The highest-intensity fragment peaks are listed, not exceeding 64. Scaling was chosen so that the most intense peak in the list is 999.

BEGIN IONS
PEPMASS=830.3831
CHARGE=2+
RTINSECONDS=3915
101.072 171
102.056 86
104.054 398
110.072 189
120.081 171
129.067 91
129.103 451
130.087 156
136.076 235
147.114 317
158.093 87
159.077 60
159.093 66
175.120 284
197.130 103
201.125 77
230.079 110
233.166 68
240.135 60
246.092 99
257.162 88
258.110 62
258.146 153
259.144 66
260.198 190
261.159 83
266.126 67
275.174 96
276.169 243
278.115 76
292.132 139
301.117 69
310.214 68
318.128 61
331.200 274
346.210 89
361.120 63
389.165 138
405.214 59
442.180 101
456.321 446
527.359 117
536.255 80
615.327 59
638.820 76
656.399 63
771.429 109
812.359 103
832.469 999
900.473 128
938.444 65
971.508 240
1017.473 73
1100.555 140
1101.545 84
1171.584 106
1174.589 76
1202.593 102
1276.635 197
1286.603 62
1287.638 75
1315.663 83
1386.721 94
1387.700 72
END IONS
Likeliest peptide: GAMNDAEAEDEAPVLK (0.99)
Modified residues: none
Elemental formula: C68H110N18O28S
Calculated mass: 1658.7458 Da
Mass error: +3.5 ppm
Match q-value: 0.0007
Assignments: y1-H2O = 129.103; y4 = 456.321; immonium M = 104.054; y1 = 147.114; y9 = 971.508; y2 = 260.198; a2 = 101.072; y1-NH3 = 130.087; y10 = 1100.555; y8 = 900.473; y5 = 527.359; y7 = 771.429; y11 = 1171.584; b2 = 129.067; immonium E = 102.056; int NDA = 301.117; int PVL = 310.214; y6 = 656.399; int MND = 361.120

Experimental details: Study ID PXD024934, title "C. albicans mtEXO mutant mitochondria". Sampled organism(s): Candida albicans. Digestion enzyme: trypsin. The mass spectrometer used was LTQ Orbitrap Elite, with HCD as the fragmentation method.